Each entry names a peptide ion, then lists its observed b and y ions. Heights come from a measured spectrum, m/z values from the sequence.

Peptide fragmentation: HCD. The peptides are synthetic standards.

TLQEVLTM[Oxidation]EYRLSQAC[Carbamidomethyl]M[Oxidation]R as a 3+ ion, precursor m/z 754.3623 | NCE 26
175.119 3 y1
215.139 42 b2
343.198 20 b3
472.240 27 b4
519.253 9 y8++
553.222 4 y4
571.309 17 b5
600.784 9 y9++
665.306 9 y10++
681.281 6 y5
684.393 8 b6
690.845 7 b11++
738.823 18 y11++
747.387 1 b12++
768.313 5 y6
785.440 2 b7
789.347 67 y12++
845.889 81 y13++
881.397 3 y7
895.423 59 y14++
959.945 86 y15++
1023.974 100 y16++

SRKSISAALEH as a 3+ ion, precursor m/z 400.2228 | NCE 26
156.077 100 y1
230.137 7 b4++
235.124 4 y4++
244.140 4 b2
285.119 21 y2
286.679 9 b5++
314.158 4 y6++
330.195 7 b6++
365.714 5 b7++
372.235 10 b3
398.203 18 y3
401.233 6 b8++
457.775 6 b9++
459.267 14 b4
469.241 42 y4
522.296 12 b10++
540.278 25 y5
572.352 15 b5
627.310 32 y6
730.421 3 b7
801.458 5 b8

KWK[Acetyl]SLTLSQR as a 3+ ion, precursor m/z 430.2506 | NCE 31
175.119 16 y1
195.608 2 y3++
243.147 1 b3++
252.150 4 y4++
303.178 9 y2
315.182 3 b2
343.205 2 b5++
390.210 100 y3
393.729 4 b6++
485.287 8 b3
503.294 69 y4
572.319 15 b4
604.341 39 y5
685.403 7 b5
717.425 2 y6
786.451 13 b6
804.457 8 y7

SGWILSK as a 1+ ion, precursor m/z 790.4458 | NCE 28
147.113 8 y1
234.145 19 y2
331.140 100 b3
347.229 61 y3
444.224 72 b4
460.313 22 y4
557.308 22 b5
644.340 11 b6
646.392 7 y5

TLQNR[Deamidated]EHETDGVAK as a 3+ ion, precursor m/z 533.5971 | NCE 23
147.113 2 y1
215.139 28 b2
218.150 2 y2
343.198 2 b3
374.240 3 y4
428.712 1 y8++
493.233 4 y9++
571.775 3 y10++
590.314 2 y6
628.797 27 y11++
692.826 100 y12++
719.357 2 y7
749.368 7 y13++
856.416 1 y8
985.458 1 y9

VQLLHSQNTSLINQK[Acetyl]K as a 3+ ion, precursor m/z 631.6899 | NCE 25
147.113 6 y1
228.134 39 b2
280.164 1 y4++
317.218 8 y2
336.706 15 y5++
341.218 8 b3
393.248 11 y6++
403.730 4 b7++
436.764 7 y7++
445.277 8 y3
460.751 14 b8++
487.287 4 y8++
511.275 28 b9++
544.309 4 y9++
554.791 16 b10++
559.320 71 y4
591.361 3 b5
608.338 2 y10++
611.333 16 b11++
667.875 5 b12++
672.404 88 y5
678.393 1 b6
720.384 13 y12++
776.926 18 y13++
785.488 46 y6
788.926 4 b14++
806.452 9 b7
833.468 100 y14++
872.520 59 y7
873.979 5 b15++
897.497 17 y15++
920.495 12 b8
973.568 11 y8
1021.543 8 b9
1087.611 4 y9
1108.575 11 b10
1221.659 12 b11
1302.701 3 y11

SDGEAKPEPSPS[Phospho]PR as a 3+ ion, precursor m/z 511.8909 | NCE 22
175.119 2 y1
203.066 33 b2
260.088 5 b3
268.615 13 y4++
272.172 14 y2
360.657 18 y6++
389.130 5 b4
407.682 4 b8++
456.209 2 b9++
460.167 3 b5
473.705 5 y8++
499.725 6 b10++
536.223 19 y4
537.753 3 y9++
573.271 29 y10++
588.262 2 b6
623.255 4 y5
637.792 4 y11++
666.303 100 y12++
720.308 12 y6
723.817 18 y13++
814.358 10 b8
911.411 2 b9
946.403 8 y8
998.443 3 b10

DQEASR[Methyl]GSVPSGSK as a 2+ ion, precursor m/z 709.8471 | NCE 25
147.113 4 y1
234.145 3 y2
244.093 2 b2
291.166 8 y3
444.173 2 b4
475.251 72 y5
523.783 13 y11++
574.320 2 y6
636.794 3 b13++
652.334 100 y13++
701.321 56 b6
718.373 3 y8
845.375 3 b8
944.443 69 b9
1128.528 8 b11
1185.549 4 b12
1272.582 11 b13

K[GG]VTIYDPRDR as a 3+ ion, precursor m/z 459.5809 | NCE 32
175.119 4 y1
272.154 100 y4++
290.146 1 y2
342.214 2 b2
411.199 1 y6++
443.261 2 b3
467.741 2 y7++
518.265 14 y8++
543.300 2 y4
556.345 2 b4
567.799 5 y9++
834.436 1 b6

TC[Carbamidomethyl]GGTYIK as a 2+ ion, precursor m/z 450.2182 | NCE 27
147.113 16 y1
260.197 7 y2
262.086 25 b2
376.129 2 b4
399.694 30 y7++
423.260 3 y3
524.308 2 y4
581.329 8 y5
638.351 100 y6
798.381 20 y7

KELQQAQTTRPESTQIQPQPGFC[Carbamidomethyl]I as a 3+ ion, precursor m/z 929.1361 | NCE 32
258.145 2 b2
292.133 45 y2
371.229 4 b3
439.201 6 y3
464.248 1 b8++
499.287 4 b4
592.823 1 b10++
593.275 100 y5
627.346 2 b5
698.383 3 b6
705.870 1 b12++
799.910 4 b14++
818.387 11 y7
826.442 2 b7
863.940 21 b15++
920.482 15 b16++
927.489 2 b8
929.959 15 y16++
984.511 31 b17++
1033.037 4 b18++
1097.067 12 b19++
1184.638 3 b10

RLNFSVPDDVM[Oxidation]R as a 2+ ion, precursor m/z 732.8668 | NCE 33
175.119 50 y1
421.223 40 y3
536.250 30 y4
717.404 50 b6
929.484 70 b8
1044.511 100 b9
1143.579 10 b10

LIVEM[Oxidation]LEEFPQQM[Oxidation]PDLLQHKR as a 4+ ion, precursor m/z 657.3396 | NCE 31
175.119 21 y1
227.175 26 b2
303.214 7 y2
326.244 3 b3
397.753 13 y6++
440.273 17 y3
455.286 8 b4
502.933 62 y12+++
503.793 17 y8++
568.331 21 y4
577.311 10 y9++
602.322 19 b5
641.340 11 y10++
681.415 14 y5
705.370 11 y11++
715.406 13 b6
753.896 100 y12++
794.500 19 y6
827.430 15 y13++
844.448 12 b7
891.951 6 y14++
956.473 4 y15++
973.491 15 b8
1006.579 47 y8
1013.015 3 y16++
1153.615 7 y9
1281.673 4 y10